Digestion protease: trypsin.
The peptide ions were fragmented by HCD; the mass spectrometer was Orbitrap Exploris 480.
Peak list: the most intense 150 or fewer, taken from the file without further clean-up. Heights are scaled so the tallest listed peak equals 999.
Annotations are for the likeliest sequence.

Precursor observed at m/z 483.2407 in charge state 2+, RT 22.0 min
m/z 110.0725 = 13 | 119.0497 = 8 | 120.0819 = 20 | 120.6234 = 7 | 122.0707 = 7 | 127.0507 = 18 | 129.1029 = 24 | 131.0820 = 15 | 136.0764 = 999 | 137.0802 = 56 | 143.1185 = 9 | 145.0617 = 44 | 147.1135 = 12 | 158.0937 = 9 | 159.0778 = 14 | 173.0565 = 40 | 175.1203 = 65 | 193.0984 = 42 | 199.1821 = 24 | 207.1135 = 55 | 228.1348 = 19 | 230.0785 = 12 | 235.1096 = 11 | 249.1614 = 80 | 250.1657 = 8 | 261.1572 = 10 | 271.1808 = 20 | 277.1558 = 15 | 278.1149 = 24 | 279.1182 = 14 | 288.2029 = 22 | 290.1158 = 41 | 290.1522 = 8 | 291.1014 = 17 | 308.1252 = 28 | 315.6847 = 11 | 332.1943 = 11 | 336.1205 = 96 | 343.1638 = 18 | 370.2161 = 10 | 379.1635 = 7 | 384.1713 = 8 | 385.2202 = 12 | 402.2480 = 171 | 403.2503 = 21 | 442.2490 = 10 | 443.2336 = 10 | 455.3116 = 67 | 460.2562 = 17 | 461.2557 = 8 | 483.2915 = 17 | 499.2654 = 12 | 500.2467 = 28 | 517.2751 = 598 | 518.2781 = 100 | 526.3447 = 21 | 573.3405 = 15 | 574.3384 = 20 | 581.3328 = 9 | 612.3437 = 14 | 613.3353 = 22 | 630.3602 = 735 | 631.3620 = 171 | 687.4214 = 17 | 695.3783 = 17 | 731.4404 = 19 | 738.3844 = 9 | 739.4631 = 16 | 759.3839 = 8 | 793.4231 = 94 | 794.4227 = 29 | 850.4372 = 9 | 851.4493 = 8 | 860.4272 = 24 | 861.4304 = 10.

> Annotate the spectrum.
136.0764 = immonium Y | 137.0802 = immonium Y isotope | 145.0617 = a2 | 158.0937 = y1-NH3 | 173.0565 = b2 | 175.1203 = y1 | 228.1348 = internal NI | 230.0785 = internal DN | 249.1614 = internal YI-CO | 250.1657 = internal YI-CO isotope | 271.1808 = y2-NH3 | 277.1558 = internal YI | 288.2029 = y2 | 308.1252 = a3 | 315.6847 = y5 2+ | 336.1205 = b3 | 343.1638 = internal IDN | 385.2202 = y3-NH3 | 402.2480 = y3 | 403.2503 = y3 isotope | 499.2654 = y4-H2O | 500.2467 = y4-NH3 | 517.2751 = y4 | 518.2781 = y4 isotope | 612.3437 = y5-H2O | 613.3353 = y5-NH3 | 630.3602 = y5 | 631.3620 = y5 isotope | 793.4231 = y6 | 794.4227 = y6 isotope

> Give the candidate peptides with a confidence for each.
DGYIDNIR
Est. probability: 99%
Also possible: -
Further peaks fit a co-eluting peptide: YNLLQAGGK, charge 2, m/z 482.27; its peaks: 147.1135 = y1 | 261.1572 = y3 | 278.1149 = b2 | 332.1943 = y4 | 460.2562 = y5 | 573.3405 = y6